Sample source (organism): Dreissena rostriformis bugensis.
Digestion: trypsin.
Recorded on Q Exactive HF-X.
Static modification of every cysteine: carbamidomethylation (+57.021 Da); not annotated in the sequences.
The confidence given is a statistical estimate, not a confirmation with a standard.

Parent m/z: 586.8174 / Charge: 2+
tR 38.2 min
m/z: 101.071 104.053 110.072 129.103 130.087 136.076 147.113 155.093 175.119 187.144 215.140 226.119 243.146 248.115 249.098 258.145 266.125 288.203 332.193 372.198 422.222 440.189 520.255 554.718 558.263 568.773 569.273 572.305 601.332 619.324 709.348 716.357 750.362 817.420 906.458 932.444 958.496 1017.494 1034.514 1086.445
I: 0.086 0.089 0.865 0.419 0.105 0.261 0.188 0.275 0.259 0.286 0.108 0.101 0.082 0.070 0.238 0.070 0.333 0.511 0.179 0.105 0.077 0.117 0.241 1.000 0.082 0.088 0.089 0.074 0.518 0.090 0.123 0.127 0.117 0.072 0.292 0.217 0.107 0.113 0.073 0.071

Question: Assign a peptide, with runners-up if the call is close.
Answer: TLNKDPTDIR
Confidence: high, 99%

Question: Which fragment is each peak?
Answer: y5 = 601.33; y2 = 288.20; a2 = 187.14; y1 = 175.12; y6 = 716.36; b2 = 215.14; y8 = 958.50; b5 = 572.31

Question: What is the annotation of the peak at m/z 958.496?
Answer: The peak at m/z 958.496 comes from y8, that is, the last 8 residues (NKDPTDIR), charge 1+.